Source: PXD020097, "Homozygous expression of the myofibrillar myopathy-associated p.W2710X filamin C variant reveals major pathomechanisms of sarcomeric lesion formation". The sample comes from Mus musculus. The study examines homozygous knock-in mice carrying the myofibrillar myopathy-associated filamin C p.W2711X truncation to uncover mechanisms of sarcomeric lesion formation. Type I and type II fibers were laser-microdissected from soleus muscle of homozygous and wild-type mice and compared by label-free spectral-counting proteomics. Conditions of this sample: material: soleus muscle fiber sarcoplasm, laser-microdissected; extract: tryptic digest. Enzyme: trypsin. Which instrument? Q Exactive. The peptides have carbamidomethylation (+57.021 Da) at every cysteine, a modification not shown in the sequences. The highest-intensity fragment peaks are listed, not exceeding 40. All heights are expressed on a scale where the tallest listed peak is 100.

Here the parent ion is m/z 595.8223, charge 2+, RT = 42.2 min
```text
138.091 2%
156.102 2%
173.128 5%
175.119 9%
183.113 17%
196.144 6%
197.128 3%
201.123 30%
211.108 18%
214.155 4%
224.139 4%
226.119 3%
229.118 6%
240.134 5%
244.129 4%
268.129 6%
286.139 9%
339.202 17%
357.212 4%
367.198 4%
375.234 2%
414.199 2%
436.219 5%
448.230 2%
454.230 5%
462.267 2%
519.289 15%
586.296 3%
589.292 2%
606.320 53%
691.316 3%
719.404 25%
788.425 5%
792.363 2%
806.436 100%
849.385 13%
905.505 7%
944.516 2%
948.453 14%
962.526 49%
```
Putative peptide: EVGVSISGSTVR
Conf.: near certain, 99%
Mods: none | Chemical formula: C49H87N15O19 | Monoisotopic mass: 1189.6303 Da | Share of listed intensity explained: 76% | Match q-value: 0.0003 | Protein match: Titin (Ttn, A2ASS6) | Organism: Mus musculus | Measured neutral mass: 1189.630 Da | Stretches of unproven order: E1-V2, T10-V11
Identified fragments:
| m/z | ion |
|---|---|
| 175.12 | y1 |
| 201.12 | a2 |
| 211.11 | b2-18 |
| 226.12 | GVS-18 internal |
| 229.12 | b2 |
| 244.13 | GVS internal |
| 268.13 | b3-18 |
| 286.14 | b3 |
| 357.21 | GVSI internal |
| 367.20 | b4-18 |
| 375.23 | y3 |
| 454.23 | b5-18 |
| 462.27 | y4 |
| 519.29 | y5 |
| 589.29 | y6-17 |
| 606.32 | y6 |
| 719.40 | y7 |
| 788.43 | y8-18 |
| 806.44 | y8 |
| 905.51 | y9 |
| 944.52 | y10-18 |
| 962.53 | y10 |
Probably co-isolated: QLVGTNEWSR, 2+, precursor 595.30. Ions: y3 448.23, y5 691.32, y6 792.36, y7 849.39, y8 948.45